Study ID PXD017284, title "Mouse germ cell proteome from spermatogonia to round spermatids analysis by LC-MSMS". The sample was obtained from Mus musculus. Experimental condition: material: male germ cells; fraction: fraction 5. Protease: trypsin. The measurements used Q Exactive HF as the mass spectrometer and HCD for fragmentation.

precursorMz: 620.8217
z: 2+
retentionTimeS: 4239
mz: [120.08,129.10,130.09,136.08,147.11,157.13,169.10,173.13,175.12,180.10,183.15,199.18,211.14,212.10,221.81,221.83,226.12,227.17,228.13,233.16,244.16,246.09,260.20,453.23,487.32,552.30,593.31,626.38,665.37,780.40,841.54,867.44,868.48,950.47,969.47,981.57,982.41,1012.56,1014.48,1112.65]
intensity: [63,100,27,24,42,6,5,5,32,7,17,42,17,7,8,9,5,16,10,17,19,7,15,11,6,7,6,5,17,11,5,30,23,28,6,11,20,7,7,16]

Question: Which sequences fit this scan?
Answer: LLM[Oxidation]SDIVFMR
Match confidence: 99%

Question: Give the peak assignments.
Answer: 175.12 = y1, 453.23 = y3, 552.30 = y4, 665.37 = y5, 780.40 = y6, 867.44 = y7, 1014.48 = y8, 227.17 = b2, 950.47 = y8-64, 199.18 = a2, 120.08 = imm F
Likely co-fragmented peptide: KGVDLLQNLIK [z=2] - 147.11 = y1, 260.20 = y2, 487.32 = y4, 626.38 = b6, 868.48 = b8, 981.57 = b9